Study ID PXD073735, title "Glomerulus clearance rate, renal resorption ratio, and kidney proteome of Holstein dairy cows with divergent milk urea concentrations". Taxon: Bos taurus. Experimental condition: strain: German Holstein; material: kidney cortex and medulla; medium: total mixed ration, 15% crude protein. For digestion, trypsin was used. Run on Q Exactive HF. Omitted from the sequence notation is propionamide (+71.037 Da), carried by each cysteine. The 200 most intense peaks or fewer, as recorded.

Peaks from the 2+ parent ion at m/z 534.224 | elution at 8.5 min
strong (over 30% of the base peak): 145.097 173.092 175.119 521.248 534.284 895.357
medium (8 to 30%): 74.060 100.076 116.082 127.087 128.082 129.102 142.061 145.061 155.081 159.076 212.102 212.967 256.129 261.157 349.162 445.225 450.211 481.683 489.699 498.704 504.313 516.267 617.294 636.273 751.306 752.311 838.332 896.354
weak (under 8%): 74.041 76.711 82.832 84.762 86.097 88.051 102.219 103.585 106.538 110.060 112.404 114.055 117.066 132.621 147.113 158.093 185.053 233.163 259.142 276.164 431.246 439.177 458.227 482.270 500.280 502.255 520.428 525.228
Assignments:
* 175.12 = y1 +R
* 349.16 = y2 +C
* 450.21 = y3 +T
* 521.25 = y4 +A
* 636.27 = y5 +D
* 751.31 = y6 +D
* 838.33 = y7 +S
* 895.36 = y8 +G
* 498.70 = y9²⁺ +T
* 173.09 = b2 +AT
* 158.09 = y1-NH3
* 439.18 = y8-H2O²⁺
* 489.70 = y9-H2O²⁺
* 155.08 = b2-H2O
* 212.10 = b3-H2O
* 145.10 = a2
* 117.07 = internal-GS-CO
* 145.06 = internal-GS
* 159.08 = internal-TG
* 74.06 = imm(T)
* 752.31 = y6+i
* 896.35 = y8+i
Suggested sequence: ATGSDDATCR
Confidence: firm
Elemental formula: C39H66N14O19S
Theoretical neutral mass: 1066.4349 Da
Bonds covered: 9 of 9
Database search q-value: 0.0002
Measured neutral mass: 1066.433 Da
Order not fixed by the main ion series: none